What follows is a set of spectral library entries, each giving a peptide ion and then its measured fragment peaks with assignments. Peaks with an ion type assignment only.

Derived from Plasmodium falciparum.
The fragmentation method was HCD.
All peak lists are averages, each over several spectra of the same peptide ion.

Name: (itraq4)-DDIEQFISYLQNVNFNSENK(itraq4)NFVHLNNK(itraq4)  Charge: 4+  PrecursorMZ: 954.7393
> m/z 110.072 (0.144) imm(H)
> m/z 136.076 (0.669) imm(Y)
> m/z 145.108 (0.114) tag ion
> m/z 183.113 (0.050) int IS-H2O
> m/z 186.124 (0.058) int NV-CO
> m/z 201.124 (0.062) int IS
> m/z 214.119 (0.074) int NV
> m/z 215.114 (0.130) int QN-CO
> m/z 223.108 (0.113) int SY-CO
> m/z 234.124 (0.047) int NF-CO
> m/z 242.150 (0.111) int LQ
> m/z 243.109 (0.097) int QN
> m/z 251.103 (0.115) int SY
> m/z 251.151 (0.043) int HL
> m/z 260.137 (0.044) b1
> m/z 262.119 (0.050) int NF
> m/z 291.216 (0.254) y1
> m/z 342.178 (0.041) int QNV
> m/z 356.194 (0.056) int LQN
> m/z 364.188 (0.045) int ISY
> m/z 375.164 (0.440) b2
> m/z 385.227 (0.045) y5²⁺
> m/z 388.231 (0.050) y2-NH3
> m/z 405.259 (0.198) y2
> m/z 488.249 (0.337) b3
> m/z 502.275 (0.079) y3-NH3
> m/z 519.302 (0.366) y3
> m/z 617.292 (0.500) b4
> m/z 632.387 (0.299) y4
> m/z 717.359 (0.105) a5
> m/z 745.351 (1.000) b5
> m/z 752.421 (0.053) y5-NH3
> m/z 758.438 (0.053) y10²⁺
> m/z 769.446 (0.290) y5
> m/z 864.427 (0.148) a6
> m/z 866.482 (0.049) y12²⁺
> m/z 868.516 (0.076) y6
> m/z 892.420 (0.571) b6
> m/z 923.496 (0.075) y13²⁺
> m/z 997.033 (0.056) y14²⁺
> m/z 1005.504 (0.166) b7
> m/z 1045.544 (0.059) y15-NH3²⁺
> m/z 1054.054 (0.079) y15²⁺
> m/z 1074.526 (0.269) b8-H2O
> m/z 1092.533 (0.100) b8
> m/z 1237.590 (0.078) b9-H2O
Estimated probability: 99%

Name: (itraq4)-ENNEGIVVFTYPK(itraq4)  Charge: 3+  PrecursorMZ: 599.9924
> m/z 102.055 (0.028) imm(E)
> m/z 136.076 (0.250) imm(Y)
> m/z 145.108 (0.131) tag ion
> m/z 171.149 (0.031) int VV-CO
> m/z 194.638 (0.036) y2²⁺
> m/z 199.144 (0.022) int VV
> m/z 219.150 (0.038) int VF-CO
> m/z 221.129 (0.029) int FT-CO
> m/z 231.113 (0.048) int FT-H2O
> m/z 244.094 (0.016) int NE
> m/z 246.157 (0.015) a1
> m/z 247.145 (0.027) int VF
> m/z 249.124 (0.035) int FT
> m/z 274.152 (0.031) b1
> m/z 291.215 (0.403) y1
> m/z 330.182 (0.039) int VFT-H2O
> m/z 348.193 (0.017) int VFT
> m/z 370.258 (0.027) y2-H2O
> m/z 388.197 (0.027) b2
> m/z 388.268 (1.000) y2
> m/z 502.239 (0.073) b3
> m/z 533.321 (0.019) y3-H2O
> m/z 551.333 (0.098) y3
> m/z 603.287 (0.018) a4
> m/z 631.282 (0.085) b4
> m/z 652.381 (0.056) y4
> m/z 671.278 (0.024) b5-NH3
> m/z 688.304 (0.417) b5
> m/z 773.393 (0.079) a6
> m/z 784.364 (0.017) b6-NH3
> m/z 799.452 (0.055) y5
> m/z 801.388 (0.335) b6
> m/z 900.457 (0.162) b7
> m/z 999.525 (0.032) b8
Estimated probability: 99%

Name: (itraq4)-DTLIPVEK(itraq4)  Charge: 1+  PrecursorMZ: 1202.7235
> m/z 145.109 (0.099) tag ion
> m/z 169.133 (0.086) int PV-CO
> m/z 183.149 (0.010) int IP-CO
> m/z 197.128 (0.057) int PV
> m/z 211.144 (0.016) int IP
> m/z 215.139 (0.017) int TL
> m/z 260.136 (0.148) b1
> m/z 291.214 (0.292) y1
> m/z 326.171 (0.031) int PVE
> m/z 333.187 (0.059) a2
> m/z 361.183 (0.658) b2
> m/z 402.246 (0.322) y2-H2O
> m/z 420.257 (0.371) y2
> m/z 446.273 (0.568) a3
> m/z 474.268 (1.000) b3
> m/z 519.325 (0.132) y3
> m/z 559.357 (0.071) a4
> m/z 569.341 (0.012) b4-H2O
> m/z 587.352 (0.138) b4
> m/z 598.367 (0.040) y4-H2O
> m/z 616.378 (0.944) y4
> m/z 729.463 (0.047) y5
Estimated probability: 99%